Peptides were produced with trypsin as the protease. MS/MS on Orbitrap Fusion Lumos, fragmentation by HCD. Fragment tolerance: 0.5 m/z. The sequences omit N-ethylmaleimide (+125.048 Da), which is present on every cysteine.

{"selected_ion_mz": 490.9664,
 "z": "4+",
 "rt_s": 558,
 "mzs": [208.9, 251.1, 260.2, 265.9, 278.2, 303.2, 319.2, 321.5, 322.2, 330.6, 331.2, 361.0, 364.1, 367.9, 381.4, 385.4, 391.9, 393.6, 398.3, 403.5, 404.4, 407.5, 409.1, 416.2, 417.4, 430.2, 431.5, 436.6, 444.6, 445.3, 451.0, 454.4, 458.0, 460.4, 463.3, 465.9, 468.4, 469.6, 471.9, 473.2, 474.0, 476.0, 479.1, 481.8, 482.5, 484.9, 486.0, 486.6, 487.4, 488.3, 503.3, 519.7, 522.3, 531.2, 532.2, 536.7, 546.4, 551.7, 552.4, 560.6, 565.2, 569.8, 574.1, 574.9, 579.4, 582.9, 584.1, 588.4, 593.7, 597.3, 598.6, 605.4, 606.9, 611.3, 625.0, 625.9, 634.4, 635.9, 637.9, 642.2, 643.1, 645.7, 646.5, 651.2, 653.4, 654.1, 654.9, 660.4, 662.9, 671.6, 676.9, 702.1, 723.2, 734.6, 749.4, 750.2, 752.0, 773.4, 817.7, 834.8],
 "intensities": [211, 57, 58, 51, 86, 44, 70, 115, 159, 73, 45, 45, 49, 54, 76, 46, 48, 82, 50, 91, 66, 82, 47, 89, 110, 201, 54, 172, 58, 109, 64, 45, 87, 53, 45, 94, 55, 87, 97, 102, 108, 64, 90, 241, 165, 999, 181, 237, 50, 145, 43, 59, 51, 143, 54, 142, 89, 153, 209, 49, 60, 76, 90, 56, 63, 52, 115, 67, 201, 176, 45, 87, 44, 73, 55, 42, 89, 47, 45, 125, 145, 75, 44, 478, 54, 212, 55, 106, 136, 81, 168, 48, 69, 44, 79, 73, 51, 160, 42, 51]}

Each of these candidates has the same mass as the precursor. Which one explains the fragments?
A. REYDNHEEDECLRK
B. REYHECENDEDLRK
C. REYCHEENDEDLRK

Option: C; peptide: REYCHEENDEDLRK. Counting the matched b and y ions gives 10 for A, 14 for B and 18 for C.

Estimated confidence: 99%
Fragment matches:
y3^2	208.9
y2	303.2
y3	416.2
y7^2	445.3
precursor-H2O^4	486.6
y4	531.2
y4 iso1	532.2
b7^2	536.7
b8^2	593.7
b9^2	651.2
y5	660.4
b11^2	773.4